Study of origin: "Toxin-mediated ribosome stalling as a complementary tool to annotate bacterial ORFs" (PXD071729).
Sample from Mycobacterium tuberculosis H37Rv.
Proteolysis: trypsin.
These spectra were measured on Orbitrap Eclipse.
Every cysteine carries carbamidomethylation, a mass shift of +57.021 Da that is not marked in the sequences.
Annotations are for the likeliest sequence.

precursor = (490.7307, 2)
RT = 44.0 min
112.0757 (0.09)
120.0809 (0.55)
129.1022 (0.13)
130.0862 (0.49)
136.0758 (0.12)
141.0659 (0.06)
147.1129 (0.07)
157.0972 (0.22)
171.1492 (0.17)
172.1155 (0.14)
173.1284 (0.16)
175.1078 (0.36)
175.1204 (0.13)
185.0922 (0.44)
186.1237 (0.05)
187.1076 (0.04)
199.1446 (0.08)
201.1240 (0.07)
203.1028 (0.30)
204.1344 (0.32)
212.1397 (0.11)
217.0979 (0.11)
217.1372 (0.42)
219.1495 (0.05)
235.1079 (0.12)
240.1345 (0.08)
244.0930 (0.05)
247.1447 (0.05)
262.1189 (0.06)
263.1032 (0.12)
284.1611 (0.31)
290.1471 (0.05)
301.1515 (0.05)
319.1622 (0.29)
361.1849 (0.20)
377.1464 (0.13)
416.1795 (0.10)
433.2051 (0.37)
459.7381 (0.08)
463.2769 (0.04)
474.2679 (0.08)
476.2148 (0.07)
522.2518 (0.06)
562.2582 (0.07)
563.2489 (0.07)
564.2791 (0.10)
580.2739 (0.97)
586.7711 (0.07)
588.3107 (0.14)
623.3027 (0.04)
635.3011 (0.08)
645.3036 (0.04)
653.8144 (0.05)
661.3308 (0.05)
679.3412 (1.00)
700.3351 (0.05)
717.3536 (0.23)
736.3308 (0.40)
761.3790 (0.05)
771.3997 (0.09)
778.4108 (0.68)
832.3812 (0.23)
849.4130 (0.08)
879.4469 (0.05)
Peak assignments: y1 +K = 147.1129, y5 = 564.2791, y7 +GD = 736.3308, y8 +I = 849.4130, y1-H2O = 129.1022, y1-NH3 = 130.0862, y8-NH3 = 832.3812, a2 = 217.1372
ID: MIGDGSCLK
Confidence: 90%
PTMs: only the fixed ones
Formula: C39H69N11O14S2
Precursor error: +0.2 ppm
Neutral mass: 979.447 Da
Residues whose order the peaks leave open: G3-D4, G5-L8
Likely interfering peptide: FDENIADR, 2+, precursor 490.23. Ions: y1 = 175.1204, b2 = 263.1032, y2 = 290.1471, y3 = 361.1849, y4 = 474.2679, y5 = 588.3107, y6 = 717.3536